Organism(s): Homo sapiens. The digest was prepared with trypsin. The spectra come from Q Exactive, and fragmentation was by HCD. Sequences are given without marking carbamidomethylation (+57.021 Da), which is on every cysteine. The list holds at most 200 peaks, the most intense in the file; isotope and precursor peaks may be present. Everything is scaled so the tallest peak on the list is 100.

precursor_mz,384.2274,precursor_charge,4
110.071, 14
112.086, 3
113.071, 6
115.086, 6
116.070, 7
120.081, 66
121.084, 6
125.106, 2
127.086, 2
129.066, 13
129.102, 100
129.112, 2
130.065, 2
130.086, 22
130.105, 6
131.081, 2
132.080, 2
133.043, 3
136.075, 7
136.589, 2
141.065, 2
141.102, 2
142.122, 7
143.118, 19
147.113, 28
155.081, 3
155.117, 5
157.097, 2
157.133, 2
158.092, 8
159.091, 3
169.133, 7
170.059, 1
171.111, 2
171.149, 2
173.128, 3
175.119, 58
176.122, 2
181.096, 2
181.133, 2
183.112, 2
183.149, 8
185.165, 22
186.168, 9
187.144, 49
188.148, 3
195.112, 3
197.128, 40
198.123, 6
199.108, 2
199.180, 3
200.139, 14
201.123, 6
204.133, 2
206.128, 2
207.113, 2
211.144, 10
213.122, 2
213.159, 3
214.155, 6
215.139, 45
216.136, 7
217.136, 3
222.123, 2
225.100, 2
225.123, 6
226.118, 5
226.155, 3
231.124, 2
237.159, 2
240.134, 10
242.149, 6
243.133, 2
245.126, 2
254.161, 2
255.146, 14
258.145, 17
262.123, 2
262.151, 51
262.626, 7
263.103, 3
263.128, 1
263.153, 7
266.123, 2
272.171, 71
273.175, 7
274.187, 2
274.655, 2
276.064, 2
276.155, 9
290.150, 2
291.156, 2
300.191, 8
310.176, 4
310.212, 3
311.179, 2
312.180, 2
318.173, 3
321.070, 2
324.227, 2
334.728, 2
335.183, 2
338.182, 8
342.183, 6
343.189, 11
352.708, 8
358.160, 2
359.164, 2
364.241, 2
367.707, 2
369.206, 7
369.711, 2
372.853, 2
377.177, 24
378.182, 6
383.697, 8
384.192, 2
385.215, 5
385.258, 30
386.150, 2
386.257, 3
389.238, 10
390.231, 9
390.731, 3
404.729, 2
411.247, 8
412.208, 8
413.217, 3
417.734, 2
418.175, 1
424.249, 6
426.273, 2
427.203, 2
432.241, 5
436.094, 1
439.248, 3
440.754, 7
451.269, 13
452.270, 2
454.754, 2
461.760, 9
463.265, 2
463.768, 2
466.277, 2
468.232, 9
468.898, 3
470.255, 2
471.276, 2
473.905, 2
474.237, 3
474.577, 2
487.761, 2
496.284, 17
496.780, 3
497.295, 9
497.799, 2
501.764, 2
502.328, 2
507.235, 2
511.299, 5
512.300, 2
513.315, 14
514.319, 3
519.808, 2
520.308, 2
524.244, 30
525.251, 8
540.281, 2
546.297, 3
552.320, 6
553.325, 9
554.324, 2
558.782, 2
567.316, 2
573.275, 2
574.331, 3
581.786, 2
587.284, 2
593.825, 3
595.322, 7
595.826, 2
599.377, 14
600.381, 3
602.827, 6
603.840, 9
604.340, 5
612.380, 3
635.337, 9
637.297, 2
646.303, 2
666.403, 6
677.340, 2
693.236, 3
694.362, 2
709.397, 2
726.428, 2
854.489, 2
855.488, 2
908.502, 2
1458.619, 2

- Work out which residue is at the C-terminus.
  Arginine (R).

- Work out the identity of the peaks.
  175.119 = y1, 272.171 = y2, 136.589 = y2(2+), 513.315 = y4, 612.380 = y5, 726.428 = y6, 854.489 = y7, 603.840 = y10(2+), 215.139 = b2, 461.760 = b8(2+), 511.299 = b9(2+), 158.092 = y1-17, 254.161 = y2-18, 255.146 = y2-17, 709.397 = y6-17, 487.761 = y8-17(2+), 595.322 = y10-17(2+), 197.128 = b2-18, 310.212 = b3-18, 187.144 = a2, 466.277 = int LSKH, 110.071 = imm H, 112.086 = imm R-17, 176.122 = y1 M+1, 188.148 = a2 M+1, 273.175 = y2 M+1, 514.319 = y4 M+1, 595.826 = y10-17(2+) M+1, 604.340 = y10(2+) M+1

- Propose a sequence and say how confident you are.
  ITLSKHQNVQLPR
Confidence: high

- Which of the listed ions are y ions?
  y1, y2, y4, y5, y6, y7 and y10.

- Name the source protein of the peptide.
  Polypyrimidine tract-binding protein 1 (PTBP1, P26599), residues 432 to 444.

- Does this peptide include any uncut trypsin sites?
  Cleavage did not occur after K5; the total is 1.